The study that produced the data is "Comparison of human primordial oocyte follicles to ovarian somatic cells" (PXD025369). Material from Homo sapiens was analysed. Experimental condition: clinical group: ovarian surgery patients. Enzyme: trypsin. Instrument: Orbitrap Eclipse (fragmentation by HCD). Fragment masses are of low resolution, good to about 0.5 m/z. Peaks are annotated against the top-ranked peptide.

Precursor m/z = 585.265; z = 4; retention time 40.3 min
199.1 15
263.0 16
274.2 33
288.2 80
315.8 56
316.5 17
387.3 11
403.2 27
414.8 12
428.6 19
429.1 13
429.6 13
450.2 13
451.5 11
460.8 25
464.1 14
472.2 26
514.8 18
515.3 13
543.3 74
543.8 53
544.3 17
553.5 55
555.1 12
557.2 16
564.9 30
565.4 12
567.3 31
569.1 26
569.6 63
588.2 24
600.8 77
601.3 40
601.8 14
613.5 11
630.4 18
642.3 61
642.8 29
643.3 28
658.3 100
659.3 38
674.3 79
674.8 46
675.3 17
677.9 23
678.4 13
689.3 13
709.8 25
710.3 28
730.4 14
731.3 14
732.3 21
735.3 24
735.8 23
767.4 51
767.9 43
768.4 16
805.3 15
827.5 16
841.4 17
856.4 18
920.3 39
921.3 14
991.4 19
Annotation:
b6	658.3
y2	288.2
y12(2+)	674.3
y11(2+)	600.8
y10(2+)	543.3
b10(2+)	569.6
y5(2+)	315.8
y14(2+)	767.4
b8	920.3
b6 M+1	659.3
y13(2+)	710.3
b7(2+)	403.2
b4	472.2
b8(2+)	460.8
b9	991.4
y5	630.4
b7	805.3
b8 M+1	921.3
y12(3+)	450.2
Possible sequences:
* RDAEDAM[Oxidation]DAM[Oxidation]DGAVLDGRELR: very strong, 99%
Modified residues: oxidation on M7 and oxidation on M10 | Molecular formula: C91H152N30O38S2 | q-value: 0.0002 | Protein: Serine/arginine-rich splicing factor 2 (SRSF2, Q01130) | Residues: 66-86 | Residues whose order the peaks leave open: R1-E4, D5-A6, G12-D16, G17-E19, L20-R21